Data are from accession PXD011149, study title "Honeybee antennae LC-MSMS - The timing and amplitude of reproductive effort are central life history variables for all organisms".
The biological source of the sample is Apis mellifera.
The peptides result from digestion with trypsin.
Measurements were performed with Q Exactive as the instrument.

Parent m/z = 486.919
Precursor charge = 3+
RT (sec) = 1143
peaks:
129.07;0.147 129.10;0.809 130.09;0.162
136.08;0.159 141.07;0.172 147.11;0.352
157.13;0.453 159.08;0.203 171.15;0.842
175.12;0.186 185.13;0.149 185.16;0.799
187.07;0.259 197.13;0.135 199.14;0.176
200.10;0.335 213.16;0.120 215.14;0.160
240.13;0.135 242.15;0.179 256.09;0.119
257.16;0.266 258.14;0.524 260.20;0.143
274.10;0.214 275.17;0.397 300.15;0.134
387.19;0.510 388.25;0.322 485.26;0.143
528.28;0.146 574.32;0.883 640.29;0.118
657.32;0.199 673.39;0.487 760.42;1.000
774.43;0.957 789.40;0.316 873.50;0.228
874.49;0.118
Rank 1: ADKVNEEVGELQK, confident
Modified residues: none
Elemental formula: C61H103N17O24
Theoretical neutral mass: 1457.7362 Da
Matched intensity: 40%
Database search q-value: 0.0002
Peak identities: 574.32 -> y(5), 129.10 -> y(1)-H2O, 258.14 -> y(2)-NH3, 673.39 -> y(6), 275.17 -> y(2), 147.11 -> y(1), 388.25 -> y(3), 257.16 -> y(2)-H2O, 187.07 -> b(2), 159.08 -> a(2), 657.32 -> b(6), 130.09 -> y(1)-NH3, 528.28 -> b(5), 300.15 -> internal-GEL, 640.29 -> b(6)-NH3